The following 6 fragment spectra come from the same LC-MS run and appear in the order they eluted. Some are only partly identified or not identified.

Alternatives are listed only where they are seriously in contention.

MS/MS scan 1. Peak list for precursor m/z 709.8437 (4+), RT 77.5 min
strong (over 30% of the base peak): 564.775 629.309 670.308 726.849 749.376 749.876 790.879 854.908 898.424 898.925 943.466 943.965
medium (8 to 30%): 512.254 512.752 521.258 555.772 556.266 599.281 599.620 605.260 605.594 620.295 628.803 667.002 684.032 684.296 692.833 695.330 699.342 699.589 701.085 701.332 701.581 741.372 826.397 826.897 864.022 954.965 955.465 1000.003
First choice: not identified
Measured neutral mass: 2835.346 Da

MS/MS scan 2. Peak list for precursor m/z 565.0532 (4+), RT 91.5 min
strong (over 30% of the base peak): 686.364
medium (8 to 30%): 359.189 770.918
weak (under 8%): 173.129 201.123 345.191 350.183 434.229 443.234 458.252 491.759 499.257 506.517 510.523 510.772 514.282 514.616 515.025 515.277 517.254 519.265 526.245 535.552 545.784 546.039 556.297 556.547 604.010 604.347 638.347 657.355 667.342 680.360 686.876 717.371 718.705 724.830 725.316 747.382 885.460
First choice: SLSC[Carbamidomethyl]LRPAPPLRPSAALC[Carbamidomethyl]YK 0.90
Modifications: carbamidomethylation on C4 and carbamidomethylation on C18; Bonds covered: 6 of 19; Measured neutral mass: 2256.184 Da; Residues whose order the peaks leave open: S1-L2, L5-R6, P7-A8, P10-K20
Annotation: 173.129: a_2 | 201.123: b_2 | 350.183: b_6-H2O++ | 359.189: b_6++ | 434.229: b_8-H2O++ | 443.234: b_8++ | 458.252: y_12+++ | 491.759: b_9++ | 514.282: y_14+++ | 514.616: y_14+++ 13C | 515.025: y_18++++ | 515.277: y_18++++ 13C | 517.254: internal-SC[Carbamidomethyl]LR | 604.010: y_16+++ | 604.347: y_16+++ 13C | 638.347: y_11++ | 657.355: y_17+++ | 686.364: y_18+++ | 686.876: y_12++ | 717.371: b_6 | 770.918: y_14++ | 885.460: b_8

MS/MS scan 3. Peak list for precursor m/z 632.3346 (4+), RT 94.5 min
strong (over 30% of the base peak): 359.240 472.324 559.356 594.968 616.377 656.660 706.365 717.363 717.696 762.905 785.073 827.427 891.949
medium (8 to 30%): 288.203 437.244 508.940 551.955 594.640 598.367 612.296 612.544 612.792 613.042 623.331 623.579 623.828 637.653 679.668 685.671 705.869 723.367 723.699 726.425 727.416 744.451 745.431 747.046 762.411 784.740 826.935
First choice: KLDPAQSASREN[Deamidated]LLEEQGSIALR 0.60; or KLDPAQ[Deamidated]SASRENLLEEQGSIALR 0.25
These differ only in where the modification sits.
Measured neutral mass: 2525.309 Da
Annotation for the first candidate: 288.203: y_2 | 359.240: y_3 | 437.244: y_8++ | 472.324: y_4 | 508.940: b_14+++ | 551.955: b_15+++ | 559.356: y_5 | 594.968: b_16+++ | 598.367: y_6-H2O | 616.377: y_6 | 637.653: b_17+++ | 656.660: b_18+++ | 685.671: b_19+++ | 706.365: b_13++ | 723.367: b_20+++ | 723.699: b_20+++ 13C | 726.425: y_7-H2O | 727.416: y_7-NH3 | 747.046: b_21+++ | 762.905: b_14++ | 784.740: b_22+++ | 785.073: b_22+++ 13C | 827.427: b_15++ | 891.949: b_16++

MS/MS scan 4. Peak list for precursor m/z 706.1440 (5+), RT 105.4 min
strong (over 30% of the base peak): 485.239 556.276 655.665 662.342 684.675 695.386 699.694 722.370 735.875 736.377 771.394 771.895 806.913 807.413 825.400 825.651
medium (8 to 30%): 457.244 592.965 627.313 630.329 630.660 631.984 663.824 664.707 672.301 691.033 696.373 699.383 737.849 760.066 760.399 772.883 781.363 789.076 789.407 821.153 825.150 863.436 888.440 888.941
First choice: DLSGDSGTAEDLSLLSAKPQDVGTLDGDQRHEAK via the M+1 peak 0.60
Measured neutral mass: 3525.684 Da (M+1 peak)
Annotation: 631.984: y_17+++ | 655.665: y_18+++ | 663.824: y_12++ | 684.675: y_19+++ | 722.370: y_20+++ | 760.066: y_21+++ | 760.399: y_21+++ 13C | 789.076: y_22+++ | 789.407: y_22+++ 13C

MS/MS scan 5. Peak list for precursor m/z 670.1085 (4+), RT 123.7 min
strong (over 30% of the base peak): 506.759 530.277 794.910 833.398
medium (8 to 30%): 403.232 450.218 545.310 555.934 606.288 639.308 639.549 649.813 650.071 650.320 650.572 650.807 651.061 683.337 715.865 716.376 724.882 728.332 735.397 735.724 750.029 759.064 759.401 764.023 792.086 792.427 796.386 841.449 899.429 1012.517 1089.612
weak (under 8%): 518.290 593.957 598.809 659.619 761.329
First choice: none found
Measured neutral mass: 2676.405 Da

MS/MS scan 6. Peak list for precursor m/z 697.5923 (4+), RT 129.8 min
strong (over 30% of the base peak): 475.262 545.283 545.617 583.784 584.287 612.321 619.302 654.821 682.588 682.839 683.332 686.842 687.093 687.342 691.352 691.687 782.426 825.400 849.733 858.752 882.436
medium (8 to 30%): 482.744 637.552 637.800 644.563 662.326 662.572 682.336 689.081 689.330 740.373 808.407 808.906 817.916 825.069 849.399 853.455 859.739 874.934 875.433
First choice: no reliable match
Measured neutral mass: 2786.340 Da

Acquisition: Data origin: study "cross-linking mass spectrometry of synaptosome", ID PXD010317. This one is from Mus musculus. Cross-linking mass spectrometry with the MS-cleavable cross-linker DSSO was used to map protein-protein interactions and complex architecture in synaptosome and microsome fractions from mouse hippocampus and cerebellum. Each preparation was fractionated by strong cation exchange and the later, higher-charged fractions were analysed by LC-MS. Conditions of this sample: run type: fraction series; strain: C57BL/6; material: hippocampus; extract: synaptosome fraction; treatment: DSSO cross-linking; fraction: SCX fraction 18. The enzyme used for digestion was trypsin. Fragment spectra were generated by CID and measured on LTQ Orbitrap Elite.